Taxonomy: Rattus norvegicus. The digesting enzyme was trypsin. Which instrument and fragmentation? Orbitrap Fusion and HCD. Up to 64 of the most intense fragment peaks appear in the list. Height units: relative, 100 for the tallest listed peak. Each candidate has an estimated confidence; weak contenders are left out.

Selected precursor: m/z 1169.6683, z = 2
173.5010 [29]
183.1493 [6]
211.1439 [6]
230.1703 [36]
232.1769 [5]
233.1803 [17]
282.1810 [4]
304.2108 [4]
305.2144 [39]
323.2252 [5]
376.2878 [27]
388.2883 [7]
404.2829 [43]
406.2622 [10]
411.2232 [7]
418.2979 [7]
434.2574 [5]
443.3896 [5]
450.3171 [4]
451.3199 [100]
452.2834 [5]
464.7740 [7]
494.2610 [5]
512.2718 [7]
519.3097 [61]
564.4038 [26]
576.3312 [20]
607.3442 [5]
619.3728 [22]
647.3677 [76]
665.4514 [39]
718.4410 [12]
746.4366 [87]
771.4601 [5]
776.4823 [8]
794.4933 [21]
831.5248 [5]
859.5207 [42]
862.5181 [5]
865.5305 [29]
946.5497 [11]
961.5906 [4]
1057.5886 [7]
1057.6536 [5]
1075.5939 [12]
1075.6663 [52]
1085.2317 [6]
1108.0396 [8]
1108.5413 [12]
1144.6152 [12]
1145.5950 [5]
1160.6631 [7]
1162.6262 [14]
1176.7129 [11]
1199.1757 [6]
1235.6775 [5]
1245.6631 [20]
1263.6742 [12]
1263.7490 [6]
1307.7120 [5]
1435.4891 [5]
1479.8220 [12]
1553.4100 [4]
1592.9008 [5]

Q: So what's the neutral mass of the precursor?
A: First m/z − 1.00728, then × 2: 2337.322 Da.

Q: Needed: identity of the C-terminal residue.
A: K, that is, lysine.

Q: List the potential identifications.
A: [TMTpro]-VDGAVISESTPIAETIK[TMTpro] (confidence 99%)

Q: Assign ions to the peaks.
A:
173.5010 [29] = n/a
183.1493 [6] = PI-28 internal
211.1439 [6] = PI internal
230.1703 [36] = n/a
232.1769 [5] = n/a
233.1803 [17] = n/a
282.1810 [4] = PIA internal
304.2108 [4] = n/a
305.2144 [39] = whole tag
323.2252 [5] = n/a
376.2878 [27] = a1
388.2883 [7] = n/a
404.2829 [43] = b1
406.2622 [10] = n/a
411.2232 [7] = PIAE internal
418.2979 [7] = n/a
434.2574 [5] = n/a
443.3896 [5] = n/a
450.3171 [4] = n/a
451.3199 [100] = y1
452.2834 [5] = n/a
464.7740 [7] = n/a
494.2610 [5] = n/a
512.2718 [7] = PIAET internal
519.3097 [61] = b2
564.4038 [26] = y2
576.3312 [20] = b3
607.3442 [5] = n/a
619.3728 [22] = a4
647.3677 [76] = b4
665.4514 [39] = y3
718.4410 [12] = a5
746.4366 [87] = b5
771.4601 [5] = n/a
776.4823 [8] = y4-18
794.4933 [21] = y4
831.5248 [5] = a6
859.5207 [42] = b6
862.5181 [5] = n/a
865.5305 [29] = y5
946.5497 [11] = b7
961.5906 [4] = y6-17
1057.5886 [7] = b8-18
1057.6536 [5] = y7-18
1075.5939 [12] = b8
1075.6663 [52] = y7
1085.2317 [6] = n/a
1108.0396 [8] = n/a
1108.5413 [12] = n/a
1144.6152 [12] = b9-18
1145.5950 [5] = n/a
1160.6631 [7] = precursor-18(2+)
1162.6262 [14] = b9
1176.7129 [11] = y8
1199.1757 [6] = n/a
1235.6775 [5] = a10
1245.6631 [20] = b10-18
1263.6742 [12] = b10
1263.7490 [6] = y9
1307.7120 [5] = n/a
1435.4891 [5] = n/a
1479.8220 [12] = y11
1553.4100 [4] = n/a
1592.9008 [5] = y12